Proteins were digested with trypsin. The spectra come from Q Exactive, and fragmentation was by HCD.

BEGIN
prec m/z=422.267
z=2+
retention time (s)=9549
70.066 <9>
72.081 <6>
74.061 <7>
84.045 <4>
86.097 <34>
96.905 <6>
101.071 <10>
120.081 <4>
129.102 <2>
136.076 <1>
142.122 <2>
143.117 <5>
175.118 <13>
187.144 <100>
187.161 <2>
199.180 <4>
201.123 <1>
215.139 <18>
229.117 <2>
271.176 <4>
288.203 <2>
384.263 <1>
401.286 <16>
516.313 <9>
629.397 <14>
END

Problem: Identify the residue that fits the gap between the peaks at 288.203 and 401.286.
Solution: Peak-to-peak difference 113.083; matches leucine or isoleucine (L/I), residue mass 113.084.

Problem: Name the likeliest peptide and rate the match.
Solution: TLLDILR
Match confidence: very high, 99%

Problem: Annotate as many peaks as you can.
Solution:
a2	187.144
imm L/I	86.097
b2	215.139
y3	401.286
y5	629.397
y1	175.118
y4	516.313
a1	74.061
y2-NH3	271.176
LD internal	229.117
y2	288.203
y3-NH3	384.263
LD-CO internal	201.123

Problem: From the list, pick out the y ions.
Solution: y1, y2, y3, y4 and y5.